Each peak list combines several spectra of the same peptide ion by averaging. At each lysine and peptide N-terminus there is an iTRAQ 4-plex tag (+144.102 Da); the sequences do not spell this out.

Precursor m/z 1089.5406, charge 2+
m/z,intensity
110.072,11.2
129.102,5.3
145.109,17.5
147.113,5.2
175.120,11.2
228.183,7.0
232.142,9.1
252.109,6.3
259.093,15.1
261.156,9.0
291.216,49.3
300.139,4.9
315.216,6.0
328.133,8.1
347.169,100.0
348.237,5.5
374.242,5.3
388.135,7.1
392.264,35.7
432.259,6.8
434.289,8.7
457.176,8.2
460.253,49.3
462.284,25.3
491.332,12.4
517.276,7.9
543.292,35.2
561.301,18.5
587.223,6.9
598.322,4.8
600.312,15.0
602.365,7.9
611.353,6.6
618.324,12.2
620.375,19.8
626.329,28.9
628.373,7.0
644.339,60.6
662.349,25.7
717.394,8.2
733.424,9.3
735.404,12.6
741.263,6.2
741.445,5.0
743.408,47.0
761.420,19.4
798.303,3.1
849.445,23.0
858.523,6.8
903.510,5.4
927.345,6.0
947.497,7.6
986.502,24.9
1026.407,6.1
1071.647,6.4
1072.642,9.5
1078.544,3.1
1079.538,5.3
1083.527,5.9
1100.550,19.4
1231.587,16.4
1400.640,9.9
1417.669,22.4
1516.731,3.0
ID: SDITTVWMNHNDEVTK (confidence 99%)
Modified residues: only the fixed ones
Explained intensity: 71%
Bonds covered: 15 of 15
Protein: GMP synthase [glutamine-hydrolyzing] (GMPS, Q8IJR9)
Residues whose order the peaks leave open: none
Fragment annotation:
| m/z | ion |
|---|---|
| 291.22 | y1 |
| 392.26 | y2 |
| 491.33 | y3 |
| 620.38 | y4 |
| 735.40 | y5 |
| 849.45 | y6 |
| 986.50 | y7 |
| 1100.55 | y8 |
| 1231.59 | y9 |
| 1417.67 | y10 |
| 1516.73 | y11 |
| 232.14 | b1 |
| 347.17 | b2 |
| 460.25 | b3 |
| 561.30 | b4 |
| 662.35 | b5 |
| 761.42 | b6 |
| 947.50 | b7 |
| 1078.54 | b8 |
| 602.37 | y4-H2O |
| 717.39 | y5-H2O |
| 1083.53 | y8-NH3 |
| 1400.64 | y10-NH3 |
| 543.29 | b4-H2O |
| 644.34 | b5-H2O |
| 743.41 | b6-H2O |
| 432.26 | a3 |
| 733.42 | a6 |
| 252.11 | NH internal |
| 110.07 | immonium H |
| 145.11 | whole tag |

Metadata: The sample derives from Plasmodium falciparum. Fragmentation: HCD.